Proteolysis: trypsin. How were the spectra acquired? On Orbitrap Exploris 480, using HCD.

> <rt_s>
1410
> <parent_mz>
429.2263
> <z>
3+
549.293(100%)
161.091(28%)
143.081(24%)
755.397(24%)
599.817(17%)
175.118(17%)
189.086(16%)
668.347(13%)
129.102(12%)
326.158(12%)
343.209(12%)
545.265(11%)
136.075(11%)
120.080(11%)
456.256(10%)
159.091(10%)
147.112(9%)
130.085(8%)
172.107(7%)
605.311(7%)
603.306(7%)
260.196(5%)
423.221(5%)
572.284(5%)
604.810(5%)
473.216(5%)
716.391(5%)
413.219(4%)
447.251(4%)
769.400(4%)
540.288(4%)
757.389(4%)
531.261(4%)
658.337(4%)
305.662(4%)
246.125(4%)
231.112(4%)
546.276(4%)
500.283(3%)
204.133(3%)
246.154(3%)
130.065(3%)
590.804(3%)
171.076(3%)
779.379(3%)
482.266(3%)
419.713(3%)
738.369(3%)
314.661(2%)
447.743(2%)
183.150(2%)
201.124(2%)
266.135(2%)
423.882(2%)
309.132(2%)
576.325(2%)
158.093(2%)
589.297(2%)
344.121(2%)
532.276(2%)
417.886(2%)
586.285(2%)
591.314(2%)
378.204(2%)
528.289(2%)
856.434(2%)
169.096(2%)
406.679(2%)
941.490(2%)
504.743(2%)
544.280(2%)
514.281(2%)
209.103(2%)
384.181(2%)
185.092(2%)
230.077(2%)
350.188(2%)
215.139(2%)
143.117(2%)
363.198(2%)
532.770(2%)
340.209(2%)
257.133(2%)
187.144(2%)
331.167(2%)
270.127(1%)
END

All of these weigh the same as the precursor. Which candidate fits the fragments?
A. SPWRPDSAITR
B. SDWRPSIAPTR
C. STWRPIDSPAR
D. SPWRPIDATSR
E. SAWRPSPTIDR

C - STWRPIDSPAR. In terms of matched b and y ions, the counts are 3 for A, 2 for B, 15 for C, 4 for D and 2 for E.

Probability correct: 0.99
Peak identities: 158.09 -> y1-NH3+, 159.09 -> imm. W, 161.09 -> a2+, 169.10 -> internal PA, 171.08 -> b2-H2O+, 172.11 -> y3++, 175.12 -> y1+, 185.09 -> internal SP, 189.09 -> b2+, 246.15 -> y2+, 257.13 -> b4-H2O++, 266.14 -> b4++, 305.66 -> b5-H2O++, 314.66 -> b5++, 343.21 -> y3+, 378.20 -> y7++, 413.22 -> y4-NH3+, 419.71 -> b7-H2O++, 423.22 -> precursor-H2O+++, 447.25 -> y8-H2O++, 447.74 -> y8-NH3++, 456.26 -> y8++, 482.27 -> internal RPID, 531.26 -> b4+, 540.29 -> y9-H2O++, 545.27 -> y5+, 549.29 -> y9++, 590.80 -> y10-H2O++, 599.82 -> y10++, 738.37 -> y7-NH3+, 755.40 -> y7+, 856.43 -> b7+